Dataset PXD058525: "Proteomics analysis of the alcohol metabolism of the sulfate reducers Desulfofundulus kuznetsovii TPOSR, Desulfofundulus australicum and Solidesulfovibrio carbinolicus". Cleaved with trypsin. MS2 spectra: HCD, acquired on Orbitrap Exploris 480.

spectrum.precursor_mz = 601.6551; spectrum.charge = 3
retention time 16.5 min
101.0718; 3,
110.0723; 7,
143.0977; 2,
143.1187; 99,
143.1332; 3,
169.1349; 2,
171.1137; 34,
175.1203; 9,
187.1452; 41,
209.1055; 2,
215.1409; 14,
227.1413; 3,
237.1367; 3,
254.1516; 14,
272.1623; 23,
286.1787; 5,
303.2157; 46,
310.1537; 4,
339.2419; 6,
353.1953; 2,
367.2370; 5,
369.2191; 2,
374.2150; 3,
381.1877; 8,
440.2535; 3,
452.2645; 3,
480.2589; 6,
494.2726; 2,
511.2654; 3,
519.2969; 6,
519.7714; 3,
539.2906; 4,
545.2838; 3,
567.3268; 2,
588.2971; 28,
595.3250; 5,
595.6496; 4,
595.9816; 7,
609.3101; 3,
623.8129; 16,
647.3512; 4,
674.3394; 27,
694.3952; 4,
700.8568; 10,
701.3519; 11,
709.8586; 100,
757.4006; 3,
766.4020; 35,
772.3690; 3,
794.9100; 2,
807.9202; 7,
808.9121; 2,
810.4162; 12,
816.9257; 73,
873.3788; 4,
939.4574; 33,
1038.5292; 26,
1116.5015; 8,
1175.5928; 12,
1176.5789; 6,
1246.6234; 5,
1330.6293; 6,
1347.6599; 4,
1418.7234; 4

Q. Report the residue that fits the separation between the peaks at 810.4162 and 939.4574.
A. Difference 129.0412, in line with glutamate (E) (residue mass 129.0426).

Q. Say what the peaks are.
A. 175.1203 is y1+; 303.2157 is y2+; 519.2969 is y4+; 647.3512 is y5+; 810.4162 is y6+; 939.4574 is y7+; 1038.5292 is y8+; 519.7714 is y8++; 1175.5928 is y9+; 588.2971 is y9++; 1246.6234 is y10+; 623.8129 is y10++; 674.3394 is y11++; 1418.7234 is y12+; 709.8586 is y12++; 766.4020 is y13++; 816.9257 is y14++; 171.1137 is b2+; 272.1623 is b3+; 700.8568 is y12-H2O++; 701.3519 is y12-NH3++; 757.4006 is y13-H2O++; 807.9202 is y14-H2O++; 254.1516 is b3-H2O+; 367.2370 is b4-H2O+; 374.2150 is b8-H2O++; 143.1187 is a2+; 595.6496 is p-H2O+++; 595.9816 is p-NH3+++; 187.1452 is int IT-CO; 209.1055 is int AH; 215.1409 is int IT; 237.1367 is int HV; 286.1787 is int TIA; 310.1537 is int TAH; 381.1877 is int ATAH; 101.0718 is immonium Q; 110.0723 is immonium H

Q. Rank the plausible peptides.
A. GITIATAHVEYQTDKR
P(correct): 99%
Close rivals: -

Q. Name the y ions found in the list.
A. y1, y2, y4, y5, y6, y7, y8, y9, y10, y11, y12, y13 and y14.

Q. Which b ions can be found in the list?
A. b2 and b3.

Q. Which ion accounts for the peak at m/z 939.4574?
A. The peak at m/z 939.4574 is the ion y7+, which here means the last 7 residues (EYQTDKR), charge 1+.

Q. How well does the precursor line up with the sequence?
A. Computed m/z 601.6514, giving +6.2 ppm error.